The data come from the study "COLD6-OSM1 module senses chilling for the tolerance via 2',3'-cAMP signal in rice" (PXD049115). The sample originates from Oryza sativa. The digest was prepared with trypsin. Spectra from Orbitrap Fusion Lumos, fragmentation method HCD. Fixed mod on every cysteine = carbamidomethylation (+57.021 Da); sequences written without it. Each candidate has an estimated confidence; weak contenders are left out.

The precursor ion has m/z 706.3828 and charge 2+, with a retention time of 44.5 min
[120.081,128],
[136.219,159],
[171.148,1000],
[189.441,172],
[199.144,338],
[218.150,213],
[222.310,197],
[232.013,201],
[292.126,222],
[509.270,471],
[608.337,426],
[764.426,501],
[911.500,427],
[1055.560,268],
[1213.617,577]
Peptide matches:
1. VVGTGSFGVVYQAK [confident]
Mods: none | Calculated mass: 1410.7507 Da | Precursor mass error: +0.2 ppm | Cleavages seen: 7 of 13 | From protein: non-specific serine/threonine protein kinase (Os03g0841800, Q0DLX0) | Protein positions: 91-104 | Organism: Oryza sativa | Termini: one end was not made by the enzyme
Fragment assignments: {"y(2)+": 218.150, "y(4)+": 509.270, "y(5)+": 608.337, "y(7)+": 764.426, "y(8)+": 911.500, "y(10)+": 1055.560, "y(12)+": 1213.617, "b(2)+": 199.144, "a(2)+": 171.148, "int(YQ)": 292.126, "imm(F)": 120.081}